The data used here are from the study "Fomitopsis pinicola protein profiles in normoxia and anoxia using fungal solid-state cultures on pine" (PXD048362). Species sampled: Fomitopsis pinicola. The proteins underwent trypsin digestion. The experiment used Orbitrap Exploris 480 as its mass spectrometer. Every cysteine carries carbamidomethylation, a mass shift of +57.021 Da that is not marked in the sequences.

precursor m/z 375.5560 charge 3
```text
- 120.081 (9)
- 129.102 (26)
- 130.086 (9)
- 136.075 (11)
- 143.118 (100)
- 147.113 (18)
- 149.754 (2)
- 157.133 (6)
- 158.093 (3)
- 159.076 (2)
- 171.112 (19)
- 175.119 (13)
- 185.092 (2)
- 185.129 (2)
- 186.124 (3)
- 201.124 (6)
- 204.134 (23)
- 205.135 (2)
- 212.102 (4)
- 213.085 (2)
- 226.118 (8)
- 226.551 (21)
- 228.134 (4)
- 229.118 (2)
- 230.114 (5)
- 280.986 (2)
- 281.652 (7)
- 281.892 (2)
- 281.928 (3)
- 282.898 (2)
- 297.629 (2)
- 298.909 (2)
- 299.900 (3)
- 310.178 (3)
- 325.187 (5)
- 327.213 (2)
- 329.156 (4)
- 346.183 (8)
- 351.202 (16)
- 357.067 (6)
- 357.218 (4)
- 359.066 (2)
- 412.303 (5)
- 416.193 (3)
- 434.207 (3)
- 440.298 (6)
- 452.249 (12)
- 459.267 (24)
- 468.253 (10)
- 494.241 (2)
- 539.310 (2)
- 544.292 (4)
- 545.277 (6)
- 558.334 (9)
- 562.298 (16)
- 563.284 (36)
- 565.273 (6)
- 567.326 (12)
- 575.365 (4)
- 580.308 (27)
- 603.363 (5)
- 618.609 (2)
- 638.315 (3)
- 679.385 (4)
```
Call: GGKPQVVLNGR
Est. probability: 99%
Intensity explained: 16%; Cleavages seen: 5 of 10; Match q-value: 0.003; Protein: Glucosidase II subunit alpha (FOMPIDRAFT_158335, S8ECS5); Neutral mass: 1123.646 Da
Peak assignments: {"175.119": "y1", "346.183": "y3", "459.267": "y4", "558.334": "y5", "468.253": "b5", "567.326": "b6", "158.093": "y1-NH3", "329.156": "y3-NH3", "226.118": "b3-NH3", "325.187": "b7-NH3 2+"}